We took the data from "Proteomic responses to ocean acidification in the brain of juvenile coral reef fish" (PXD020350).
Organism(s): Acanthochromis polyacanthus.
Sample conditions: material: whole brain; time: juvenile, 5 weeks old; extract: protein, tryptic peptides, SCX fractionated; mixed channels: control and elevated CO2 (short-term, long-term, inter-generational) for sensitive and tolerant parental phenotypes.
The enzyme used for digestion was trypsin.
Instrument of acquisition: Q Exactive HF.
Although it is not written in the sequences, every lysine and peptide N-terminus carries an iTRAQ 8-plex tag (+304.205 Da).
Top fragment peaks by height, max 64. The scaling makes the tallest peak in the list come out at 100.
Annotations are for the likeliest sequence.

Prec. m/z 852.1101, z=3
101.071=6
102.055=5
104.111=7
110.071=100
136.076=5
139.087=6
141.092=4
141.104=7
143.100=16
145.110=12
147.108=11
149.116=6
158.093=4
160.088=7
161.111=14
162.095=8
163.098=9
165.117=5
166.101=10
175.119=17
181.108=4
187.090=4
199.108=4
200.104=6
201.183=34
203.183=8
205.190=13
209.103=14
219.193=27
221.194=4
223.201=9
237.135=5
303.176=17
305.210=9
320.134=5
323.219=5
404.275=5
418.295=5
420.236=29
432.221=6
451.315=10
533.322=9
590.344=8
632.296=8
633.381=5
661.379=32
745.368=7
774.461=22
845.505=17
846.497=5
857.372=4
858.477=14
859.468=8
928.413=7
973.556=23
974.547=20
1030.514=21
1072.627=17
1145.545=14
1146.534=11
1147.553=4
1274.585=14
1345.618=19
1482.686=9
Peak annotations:
175.12,y1
303.18,y2
432.22,y3
632.30,y5
858.48,y7
1030.51,y9
1145.55,y10
1274.59,y11
1345.62,y12
1482.69,y13
420.24,b1
533.32,b2
590.34,b3
661.38,b4
774.46,b5
845.51,b6
973.56,b7
1072.63,b8
158.09,y1-NH3
181.11,internal HA-CO
200.10,internal AQ
209.10,internal HA
237.14,internal VH
101.07,Imm-Q
102.06,Imm-E
110.07,Imm-H
305.21,cleaved tag
Potential peptides:
* DLGAIAQVHAEN(deam)GDIIAEEQR | 0.99
Mods: deamidation on N12
Bond coverage: 17 of 20
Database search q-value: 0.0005
Source protein: Dihydropyrimidinase-related protein 2 (A0A3Q1EW07)
Protein's organism: Acanthochromis polyacanthus
Precursor neutral mass: 2553.308 Da